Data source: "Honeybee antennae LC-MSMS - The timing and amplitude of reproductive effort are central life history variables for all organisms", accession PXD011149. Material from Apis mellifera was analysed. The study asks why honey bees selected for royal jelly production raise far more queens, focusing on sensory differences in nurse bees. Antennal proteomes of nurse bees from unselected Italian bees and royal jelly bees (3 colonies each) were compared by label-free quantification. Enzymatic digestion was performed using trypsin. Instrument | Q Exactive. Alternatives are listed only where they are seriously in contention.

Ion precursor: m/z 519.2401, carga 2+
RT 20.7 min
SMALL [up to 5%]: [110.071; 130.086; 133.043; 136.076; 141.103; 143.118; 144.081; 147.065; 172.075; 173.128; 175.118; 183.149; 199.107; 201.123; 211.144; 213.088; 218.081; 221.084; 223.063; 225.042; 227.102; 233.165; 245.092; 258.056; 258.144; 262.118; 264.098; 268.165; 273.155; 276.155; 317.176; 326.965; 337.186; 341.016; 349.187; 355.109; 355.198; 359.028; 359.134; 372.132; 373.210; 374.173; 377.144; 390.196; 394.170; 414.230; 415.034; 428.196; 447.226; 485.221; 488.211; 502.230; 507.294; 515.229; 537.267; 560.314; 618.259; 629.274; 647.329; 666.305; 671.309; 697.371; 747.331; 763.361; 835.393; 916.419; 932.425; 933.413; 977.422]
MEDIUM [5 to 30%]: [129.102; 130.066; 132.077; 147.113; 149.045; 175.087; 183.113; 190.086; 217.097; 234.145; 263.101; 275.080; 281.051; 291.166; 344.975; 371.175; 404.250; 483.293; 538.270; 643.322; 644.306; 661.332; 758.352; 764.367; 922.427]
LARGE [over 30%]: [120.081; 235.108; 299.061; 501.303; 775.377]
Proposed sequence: DFNC[Carbamidomethyl]PLGSK (0.99)
Chemical formula: C44H68N12O15S
Mass error: +0.8 ppm
Matched intensity: 63%
Cleavages seen: 7 of 8
Organism: Apis mellifera
Precursor neutral mass: 1036.466 Da
Peak assignments:
mz,ion
235.108,a2+
501.303,y5+
120.081,immonium F
775.377,y7+
291.166,y3+
661.332,y6+
758.352,y7-NH3+
263.101,b2+
147.113,y1+
129.102,y1-H2O+
404.250,y4+
371.175,internal C[Carbamidomethyl]PL
275.080,internal NC[Carbamidomethyl]
234.145,y2+
644.306,y6-NH3+
643.322,y6-H2O+
483.293,y5-H2O+
183.149,internal PL-CO
355.198,internal PLGS
211.144,internal PL
130.086,y1-NH3+
268.165,internal PLG
245.092,b2-H2O+
262.118,internal FN
377.144,b3+
273.155,y3-H2O+
428.196,internal C[Carbamidomethyl]PLG
258.144,internal LGS
133.043,immonium C(cam)
372.132,internal NC[Carbamidomethyl]P
485.221,internal NC[Carbamidomethyl]PL
359.134,b3-H2O+
Probable co-eluting peptide: ISAPEFNEK (2+, m/z 517.76): b2+ 201.123, y2+ 276.155, y3+ 390.196, y4+ 537.267, y5+ 666.305, y6+ 763.361